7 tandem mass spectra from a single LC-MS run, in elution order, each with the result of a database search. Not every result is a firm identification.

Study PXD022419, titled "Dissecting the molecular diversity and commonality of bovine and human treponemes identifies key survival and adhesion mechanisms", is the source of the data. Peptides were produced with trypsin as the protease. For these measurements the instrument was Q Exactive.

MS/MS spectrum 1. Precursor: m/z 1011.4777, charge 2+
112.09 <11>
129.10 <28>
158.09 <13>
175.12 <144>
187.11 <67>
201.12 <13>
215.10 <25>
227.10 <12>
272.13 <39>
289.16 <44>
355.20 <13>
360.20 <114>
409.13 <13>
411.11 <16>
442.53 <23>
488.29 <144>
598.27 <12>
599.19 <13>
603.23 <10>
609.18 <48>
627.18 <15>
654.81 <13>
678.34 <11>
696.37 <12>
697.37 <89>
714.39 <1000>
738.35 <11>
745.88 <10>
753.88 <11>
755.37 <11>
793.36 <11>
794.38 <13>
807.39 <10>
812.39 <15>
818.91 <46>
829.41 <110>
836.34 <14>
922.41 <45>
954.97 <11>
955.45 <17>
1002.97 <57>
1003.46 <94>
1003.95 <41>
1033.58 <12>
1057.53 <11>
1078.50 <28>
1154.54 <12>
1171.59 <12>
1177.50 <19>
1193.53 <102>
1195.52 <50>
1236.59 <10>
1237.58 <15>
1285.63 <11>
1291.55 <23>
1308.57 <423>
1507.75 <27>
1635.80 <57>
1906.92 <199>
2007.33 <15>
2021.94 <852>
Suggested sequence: unknown
Measured neutral mass: 2020.941 Da

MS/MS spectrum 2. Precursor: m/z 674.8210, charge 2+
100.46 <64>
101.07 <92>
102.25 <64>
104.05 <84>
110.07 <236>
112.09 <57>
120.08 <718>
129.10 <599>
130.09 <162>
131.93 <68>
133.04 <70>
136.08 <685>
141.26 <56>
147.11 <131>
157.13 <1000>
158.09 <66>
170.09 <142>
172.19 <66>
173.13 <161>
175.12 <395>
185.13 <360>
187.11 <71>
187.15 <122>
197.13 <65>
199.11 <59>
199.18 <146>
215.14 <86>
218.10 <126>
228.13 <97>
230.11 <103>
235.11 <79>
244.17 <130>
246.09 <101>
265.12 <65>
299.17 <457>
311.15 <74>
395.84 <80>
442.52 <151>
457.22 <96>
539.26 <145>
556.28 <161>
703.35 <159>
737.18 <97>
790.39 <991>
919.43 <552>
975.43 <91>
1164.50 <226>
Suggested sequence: AINMESFVEH[+15.9949]R
Posterior probability: 75%
Alternatives: nothing close
Measured neutral mass: 1347.627 Da
Ions assigned: imm. M at 104.05, imm. H at 110.07, imm. R-17 at 112.09, imm. F at 120.08, a2 at 157.13, y1-17 at 158.09, y1 at 175.12, b2 at 185.13, NM-28 internal at 218.10, IN internal at 228.13, SF internal at 235.11, NM internal at 246.09, b3 at 299.17, y2-17 at 311.15, y3 at 457.22, y4-17 at 539.26, y4 at 556.28, y5 at 703.35, y6 at 790.39, y7 at 919.43, y9 at 1164.50

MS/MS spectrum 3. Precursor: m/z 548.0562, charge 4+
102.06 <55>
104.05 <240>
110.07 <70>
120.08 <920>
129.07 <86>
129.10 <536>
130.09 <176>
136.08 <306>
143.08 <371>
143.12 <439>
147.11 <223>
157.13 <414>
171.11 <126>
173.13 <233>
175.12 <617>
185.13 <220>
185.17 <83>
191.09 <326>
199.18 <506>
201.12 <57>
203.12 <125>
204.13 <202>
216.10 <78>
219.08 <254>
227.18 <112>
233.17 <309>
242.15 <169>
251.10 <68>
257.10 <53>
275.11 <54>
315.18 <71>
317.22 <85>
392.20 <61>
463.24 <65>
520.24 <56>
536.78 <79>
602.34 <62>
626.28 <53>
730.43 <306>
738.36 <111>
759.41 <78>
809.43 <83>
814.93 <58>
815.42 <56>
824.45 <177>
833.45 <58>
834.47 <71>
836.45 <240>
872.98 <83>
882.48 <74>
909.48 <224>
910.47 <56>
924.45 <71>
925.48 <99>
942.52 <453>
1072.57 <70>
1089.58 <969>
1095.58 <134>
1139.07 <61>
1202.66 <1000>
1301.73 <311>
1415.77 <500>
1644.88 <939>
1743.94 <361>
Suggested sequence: ILSMVGATNVIFPDREAAKR as its M+1 isotope
Posterior probability: 98%
Alternatives: nothing close
Formula: C96H162N28O28S | Explained intensity: 59% | Backbone bonds with an ion: 9 of 19 | Measured neutral mass: 2188.196 Da (M+1 peak)
Ions assigned: imm. E at 102.06, imm. M at 104.05, imm. F at 120.08, GA internal at 129.07, AA internal at 143.08, LS-28 internal at 173.13, y1 at 175.12, SM-28 internal at 191.09, a2 at 199.18, LS internal at 201.12, TN internal at 216.10, SM internal at 219.08, b2 at 227.18, y8-17^2 at 463.24, y9-17^2 at 536.78, y6 at 730.43, y8-17 at 925.48, y8 at 942.52, y9-17 at 1072.57, y9 at 1089.58, y10 at 1202.66, y11 at 1301.73, y12 at 1415.77, y15 at 1644.88

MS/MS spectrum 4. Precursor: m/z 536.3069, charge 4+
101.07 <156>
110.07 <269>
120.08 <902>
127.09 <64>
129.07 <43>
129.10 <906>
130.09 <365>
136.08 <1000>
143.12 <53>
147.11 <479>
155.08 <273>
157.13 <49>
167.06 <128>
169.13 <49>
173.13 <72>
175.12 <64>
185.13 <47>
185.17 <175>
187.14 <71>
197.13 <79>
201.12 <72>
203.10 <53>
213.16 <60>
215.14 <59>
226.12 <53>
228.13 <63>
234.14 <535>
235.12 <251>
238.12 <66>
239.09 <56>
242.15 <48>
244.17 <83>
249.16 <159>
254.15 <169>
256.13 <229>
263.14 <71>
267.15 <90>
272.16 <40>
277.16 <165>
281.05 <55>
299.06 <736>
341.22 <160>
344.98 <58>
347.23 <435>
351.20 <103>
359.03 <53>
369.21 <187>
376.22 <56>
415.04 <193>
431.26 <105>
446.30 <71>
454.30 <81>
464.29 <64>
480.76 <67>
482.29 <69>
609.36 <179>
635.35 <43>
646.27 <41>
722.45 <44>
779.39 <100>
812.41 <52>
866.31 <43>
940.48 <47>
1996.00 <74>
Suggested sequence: PGTILPHTKFEAQIYVLSK
Posterior probability: 99%
Alternatives: nothing close
Formula: C101H160N24O27 | Explained intensity: 76% | Backbone bonds with an ion: 10 of 18 | Measured neutral mass: 2141.198 Da
Ions assigned: imm. Q at 101.07, imm. H at 110.07, imm. F at 120.08, a2 at 127.09, y1-18 at 129.10, y1-17 at 130.09, imm. Y at 136.08, y1 at 147.11, b2 at 155.08, LS-28 internal at 173.13, VL-28 internal at 185.17, LS internal at 201.12, VL internal at 213.16, y4-17^2 at 215.14, a3 at 228.13, y2 at 234.14, PH internal at 235.12, b3-18 at 238.12, QI internal at 242.15, IY-28 internal at 249.16, GTI-18 internal at 254.15, b3 at 256.13, YV internal at 263.14, GTI internal at 272.16, IY internal at 277.16, a4 at 341.22, y3 at 347.23, b4-18 at 351.20, b4 at 369.21, IYV internal at 376.22, y4 at 446.30, a5 at 454.30, b5-18 at 464.29, b5 at 482.29, y5 at 609.36, y6 at 722.45

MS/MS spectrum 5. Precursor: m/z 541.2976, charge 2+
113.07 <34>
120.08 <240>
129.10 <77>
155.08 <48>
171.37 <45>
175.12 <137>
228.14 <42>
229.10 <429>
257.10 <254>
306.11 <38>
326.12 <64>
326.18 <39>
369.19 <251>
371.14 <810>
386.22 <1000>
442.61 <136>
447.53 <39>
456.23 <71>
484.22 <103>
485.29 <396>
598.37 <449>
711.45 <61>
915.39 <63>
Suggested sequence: C[+39.9949]LNLLVPGGR
Posterior probability: 75%
Alternatives: nothing close
Measured neutral mass: 1080.581 Da
Ions assigned: PG internal at 155.08, y1 at 175.12, LN internal at 228.14, a2 at 229.10, b2 at 257.10, y4-17 at 369.19, b3 at 371.14, y4 at 386.22, a4 at 456.23, b4 at 484.22, y5 at 485.29, y6 at 598.37, y7 at 711.45

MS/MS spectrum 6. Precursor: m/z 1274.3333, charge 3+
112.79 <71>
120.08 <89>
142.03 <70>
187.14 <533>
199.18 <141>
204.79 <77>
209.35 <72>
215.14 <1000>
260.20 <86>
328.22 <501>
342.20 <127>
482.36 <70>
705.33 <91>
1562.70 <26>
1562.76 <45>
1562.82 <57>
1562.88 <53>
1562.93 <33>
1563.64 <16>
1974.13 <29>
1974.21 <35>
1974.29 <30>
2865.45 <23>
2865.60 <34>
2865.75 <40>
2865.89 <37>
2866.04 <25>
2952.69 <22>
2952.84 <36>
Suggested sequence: TLLIDFDPQGNMSSGVGIANVKPTIYDLLAEASEIK as its M+1 isotope
Posterior probability: 55%
Alternatives: nothing close
Measured neutral mass: 3819.978 Da (M+1 peak)
Ions assigned: imm. F at 120.08, a2 at 187.14, b2 at 215.14, y2 at 260.20, b3 at 328.22, LID internal at 342.20, y14 at 1562.82

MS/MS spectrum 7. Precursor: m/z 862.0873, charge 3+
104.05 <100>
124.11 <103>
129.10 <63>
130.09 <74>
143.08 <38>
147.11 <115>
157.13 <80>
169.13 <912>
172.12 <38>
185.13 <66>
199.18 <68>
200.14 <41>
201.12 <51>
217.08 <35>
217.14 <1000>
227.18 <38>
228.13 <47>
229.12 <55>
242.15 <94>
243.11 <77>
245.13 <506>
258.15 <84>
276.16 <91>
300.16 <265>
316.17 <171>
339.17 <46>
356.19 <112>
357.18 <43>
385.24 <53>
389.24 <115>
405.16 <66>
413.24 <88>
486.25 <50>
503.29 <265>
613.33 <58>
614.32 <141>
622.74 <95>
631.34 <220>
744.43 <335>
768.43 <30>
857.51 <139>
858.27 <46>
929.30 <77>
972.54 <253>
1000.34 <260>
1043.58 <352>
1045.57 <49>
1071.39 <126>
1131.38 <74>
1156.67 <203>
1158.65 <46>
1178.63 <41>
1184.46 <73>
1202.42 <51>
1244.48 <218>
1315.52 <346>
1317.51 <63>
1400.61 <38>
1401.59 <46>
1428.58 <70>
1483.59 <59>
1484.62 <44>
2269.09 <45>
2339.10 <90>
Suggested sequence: IMAADSNDSTTDAILADIIQNLEK + a sodium ion in place of a proton (+21.982 Da) (site open)
Posterior probability: 90%
Alternatives: nothing close
Measured neutral mass: 2583.240 Da
Ions assigned: imm. M at 104.05, y1-18 at 129.10, y1-17 at 130.09, AA internal at 143.08, y1 at 147.11, AI-28 internal at 157.13, AI internal at 185.13, IL-28 internal at 199.18, NL-28 internal at 200.14, DI-28 internal at 201.12, TD internal at 217.08, a2 at 217.14, IL internal at 227.18, NL internal at 228.13, DI internal at 229.12, IQ internal at 242.15, QN internal at 243.11, b2 at 245.13, y2-18 at 258.15, y2 at 276.16, DAI internal at 300.16, b3 at 316.17, NLE-18 internal at 339.17, IQN internal at 356.19, NLE internal at 357.18, y3 at 389.24, STTD internal at 405.16, DAIL internal at 413.24, y4-17 at 486.25, y4 at 503.29, y5-18 at 613.33, y5-17 at 614.32, y5 at 631.34, y6 at 744.43, y7 at 857.51, y8 at 972.54, y9 at 1043.58, y10 at 1156.67, b12 at 1244.48, b13 at 1315.52, b14 at 1428.58, y21 at 2269.09